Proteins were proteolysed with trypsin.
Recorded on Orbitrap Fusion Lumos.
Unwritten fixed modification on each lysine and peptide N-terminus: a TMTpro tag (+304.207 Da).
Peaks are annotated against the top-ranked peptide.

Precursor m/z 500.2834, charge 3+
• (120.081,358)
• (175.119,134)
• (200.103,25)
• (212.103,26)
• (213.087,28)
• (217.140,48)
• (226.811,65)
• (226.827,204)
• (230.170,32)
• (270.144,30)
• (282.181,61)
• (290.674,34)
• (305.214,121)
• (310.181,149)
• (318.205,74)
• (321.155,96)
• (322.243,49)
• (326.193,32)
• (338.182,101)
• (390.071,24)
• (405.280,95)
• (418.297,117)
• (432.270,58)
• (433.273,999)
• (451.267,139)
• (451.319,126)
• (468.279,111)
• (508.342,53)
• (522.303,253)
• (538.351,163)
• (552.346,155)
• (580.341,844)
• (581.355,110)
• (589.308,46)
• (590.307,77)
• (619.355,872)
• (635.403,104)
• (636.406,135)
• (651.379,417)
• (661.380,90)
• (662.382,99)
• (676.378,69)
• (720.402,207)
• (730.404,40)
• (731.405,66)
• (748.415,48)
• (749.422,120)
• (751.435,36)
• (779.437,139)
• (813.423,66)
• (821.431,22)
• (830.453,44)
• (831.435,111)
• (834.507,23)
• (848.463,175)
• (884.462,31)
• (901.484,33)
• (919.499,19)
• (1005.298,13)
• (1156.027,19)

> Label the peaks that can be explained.
- y1 +R, 175.119
- y2 +Y, 338.182
- y3 +L, 451.267
- y4 +A, 522.303
- y5 +P, 619.355
- y5 2+, 310.181
- y6 +T, 720.402
- y7 +Q, 848.463
- y8 +A, 919.499
- b1 +Q, 433.273
- b2 +F, 580.341
- b3 +A, 651.379
- b4 +Q, 779.437
- y2-NH3, 321.155
- y7-H2O, 830.453
- y7-NH3, 831.435
- y8-H2O, 901.484
- a1, 405.280
- a2, 552.346
- internal-AQ, 200.103
- internal-TPA, 270.144
- internal-PAL, 282.181
- imm. F, 120.081
- cleaved tag, 305.214

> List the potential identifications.
QFAQTPALYR, 0.99

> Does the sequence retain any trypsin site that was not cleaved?
No, none.

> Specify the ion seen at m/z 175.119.
The ion at m/z 175.119 is y1, corresponding to the last residue (R), charge 1+.

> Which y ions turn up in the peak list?
y1, y2, y3, y4, y5, y6, y7 and y8.